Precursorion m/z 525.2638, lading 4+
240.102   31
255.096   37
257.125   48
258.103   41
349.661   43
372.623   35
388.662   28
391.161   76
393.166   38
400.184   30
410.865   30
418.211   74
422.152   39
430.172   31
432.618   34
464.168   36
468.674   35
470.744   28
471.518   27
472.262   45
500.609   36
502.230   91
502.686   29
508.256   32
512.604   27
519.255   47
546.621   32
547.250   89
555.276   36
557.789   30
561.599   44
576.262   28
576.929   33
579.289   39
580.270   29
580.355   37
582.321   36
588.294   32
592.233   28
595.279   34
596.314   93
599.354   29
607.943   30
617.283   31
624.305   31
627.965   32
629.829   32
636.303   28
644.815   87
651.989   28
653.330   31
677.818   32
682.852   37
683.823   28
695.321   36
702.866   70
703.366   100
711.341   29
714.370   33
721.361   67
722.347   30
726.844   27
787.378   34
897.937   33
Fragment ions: 599.35 y5+ | 714.37 y6+ | 596.31 y10++ | 653.33 y11++ | 702.87 y12++ | 897.94 y15++ | 418.21 b4+ | 547.25 b5+ | 624.31 b11++ | 257.13 y2-H2O+ | 582.32 y5-NH3+ | 644.82 y11-NH3++ | 557.79 b10-H2O++ | 683.82 b12-H2O++ | 519.26 a5+ | 391.16 int. NEF | 400.18 int. GVNE | 721.36 int. PKDHDK | 703.37 y12++ isotope
First choice: FGVNEFVNPKDHDKPVQQ
P(correct): 0.99
Molecular formula: C94H140N26O29; Mass error: -0.9 ppm; Matched intensity: 40%; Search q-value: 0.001; Neutral mass: 2097.026 Da

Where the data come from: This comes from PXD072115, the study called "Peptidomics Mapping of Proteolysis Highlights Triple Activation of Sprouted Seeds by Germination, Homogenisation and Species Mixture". The study examines how germination, homogenisation of sprouts and co-incubation of homogenates from different species enhance proteolysis of seed proteins. Peptides released from chickpea, lentil, mung bean and broccoli were profiled in soaked seeds, sprouted seeds, and homogenised sprouts incubated alone or mixed with other species. Acquisition was done on timsTOF Pro.